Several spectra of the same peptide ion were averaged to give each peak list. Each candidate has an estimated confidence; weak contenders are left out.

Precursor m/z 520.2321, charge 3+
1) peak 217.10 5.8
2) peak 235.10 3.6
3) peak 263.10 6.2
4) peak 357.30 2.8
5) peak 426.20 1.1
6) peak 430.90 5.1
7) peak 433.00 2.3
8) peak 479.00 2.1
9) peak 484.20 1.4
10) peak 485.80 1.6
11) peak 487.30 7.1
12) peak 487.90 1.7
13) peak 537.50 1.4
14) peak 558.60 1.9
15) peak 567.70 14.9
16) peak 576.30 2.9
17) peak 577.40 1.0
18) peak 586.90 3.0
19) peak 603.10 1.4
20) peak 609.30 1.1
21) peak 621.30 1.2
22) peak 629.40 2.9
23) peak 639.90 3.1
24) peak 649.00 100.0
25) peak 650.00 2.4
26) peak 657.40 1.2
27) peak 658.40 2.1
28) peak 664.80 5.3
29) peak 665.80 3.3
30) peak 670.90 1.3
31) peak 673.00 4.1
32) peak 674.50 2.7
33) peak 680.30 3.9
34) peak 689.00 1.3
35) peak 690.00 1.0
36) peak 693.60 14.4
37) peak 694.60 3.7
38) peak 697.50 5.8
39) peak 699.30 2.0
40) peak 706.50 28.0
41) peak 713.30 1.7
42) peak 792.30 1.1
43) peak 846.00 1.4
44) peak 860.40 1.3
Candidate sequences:
  FDYC[+57.0215]IFHAPTC[+57.0215]K, confident
Theoretical neutral mass: 1557.6745 Da; Taxon: Schizosaccharomyces pombe
Ion assignments: 649.00 (y10++), 706.50 (y11++), 567.70 (y9++ or b9-H2O++), 263.10 (b2), 430.90 (y7++), 235.10 (a2), 357.30 (y6++), 699.30 (b5)

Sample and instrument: The material is from Schizosaccharomyces pombe. Fragmented using CID. MS2 resolution: low (0.5 m/z tolerance).